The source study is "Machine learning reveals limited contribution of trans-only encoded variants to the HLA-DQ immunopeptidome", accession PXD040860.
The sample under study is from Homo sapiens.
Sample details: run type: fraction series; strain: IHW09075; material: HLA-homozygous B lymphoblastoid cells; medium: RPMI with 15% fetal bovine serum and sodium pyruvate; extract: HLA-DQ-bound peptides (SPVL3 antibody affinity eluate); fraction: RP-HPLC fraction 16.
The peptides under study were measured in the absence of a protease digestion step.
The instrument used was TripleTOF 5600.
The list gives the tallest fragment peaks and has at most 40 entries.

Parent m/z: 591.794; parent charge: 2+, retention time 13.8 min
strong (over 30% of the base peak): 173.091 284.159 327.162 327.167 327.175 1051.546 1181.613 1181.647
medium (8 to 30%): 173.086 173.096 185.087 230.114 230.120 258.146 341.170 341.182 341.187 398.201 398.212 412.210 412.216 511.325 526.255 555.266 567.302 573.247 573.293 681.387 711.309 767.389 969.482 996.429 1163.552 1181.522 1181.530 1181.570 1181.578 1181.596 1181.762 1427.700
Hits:
- [+42.0106]-AAVGAGGSTAAPGPG, 99%
Calculated mass: 1181.5677 Da | Intensity explained: 35% | Bond coverage: 9 of 14 | Protein: UDP-galactose translocator (SLC35A2, P78381) | Measured neutral mass: 1181.573 Da | Stretches of unproven order: A1-A2, S8-A10, P14-G15
Peak assignments: 173.09 y2, 185.09 b2, 230.11 y3, 284.16 b3, 327.17 y4, 341.18 b4, 398.20 y5, 412.22 b5, 526.26 b7, 767.39 b10-H2O, 1051.55 y14-H2O